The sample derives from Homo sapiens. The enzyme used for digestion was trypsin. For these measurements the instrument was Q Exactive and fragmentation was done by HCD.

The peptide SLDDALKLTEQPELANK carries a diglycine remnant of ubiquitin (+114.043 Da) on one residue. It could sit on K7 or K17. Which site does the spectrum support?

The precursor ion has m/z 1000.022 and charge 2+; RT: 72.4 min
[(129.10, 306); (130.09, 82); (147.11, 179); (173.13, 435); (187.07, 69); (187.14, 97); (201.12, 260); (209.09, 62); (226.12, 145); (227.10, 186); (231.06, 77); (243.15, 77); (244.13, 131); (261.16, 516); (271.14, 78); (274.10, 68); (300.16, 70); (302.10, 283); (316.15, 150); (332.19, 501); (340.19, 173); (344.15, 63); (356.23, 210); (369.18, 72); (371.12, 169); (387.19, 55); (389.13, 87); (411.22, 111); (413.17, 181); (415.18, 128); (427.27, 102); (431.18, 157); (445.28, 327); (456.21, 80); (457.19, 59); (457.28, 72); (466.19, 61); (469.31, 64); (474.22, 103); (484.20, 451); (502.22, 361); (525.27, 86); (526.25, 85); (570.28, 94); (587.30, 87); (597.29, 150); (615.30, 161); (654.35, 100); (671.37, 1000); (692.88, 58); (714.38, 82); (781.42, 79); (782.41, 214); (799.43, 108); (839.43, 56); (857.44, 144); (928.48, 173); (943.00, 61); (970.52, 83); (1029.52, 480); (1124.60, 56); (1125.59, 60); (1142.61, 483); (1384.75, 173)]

K7 is the modified position, so the peptide reads SLDDALK(+114.04)LTEQPELANK. The ions y3 at 332.19, y6 at 671.37 and y10 at 1142.61 fit K7 and not K17.

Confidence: 99%
What each peak is:
mz,ion
671.37,y6
261.16,y2
332.19,y3
1142.61,y10
1029.52,y9
484.20,b5-H2O
173.13,a2
502.22,b5
445.28,y4
129.10,y1-H2O
302.10,DDA internal
201.12,b2
782.41,y7-NH3
356.23,LK(+114.04) internal
227.10,PE internal
413.17,b4-H2O
147.11,y1
340.19,PEL internal
928.48,y8
1384.75,y11
615.30,b6
431.18,b4
597.29,b6-H2O
316.15,b3
226.12,QP internal
857.44,b7
244.13,y2-NH3
415.18,LDDA internal
411.22,PELA internal
799.43,y7
474.22,a5
427.27,y4-H2O
654.35,y6-NH3
587.30,a6
525.27,PELAN internal
970.52,b8
130.09,y1-NH3
456.21,TEQP internal
781.42,y7-H2O
231.06,DD internal
243.15,y2-H2O
457.28,K(+114.04)LT internal
300.16,DAL internal
187.07,DA internal
469.31,LK(+114.04)L internal
344.15,LDD internal
209.09,PE-H2O internal
1125.59,y10-H2O 13C
692.88,y11 2+
839.43,b7-H2O
1124.60,y10-H2O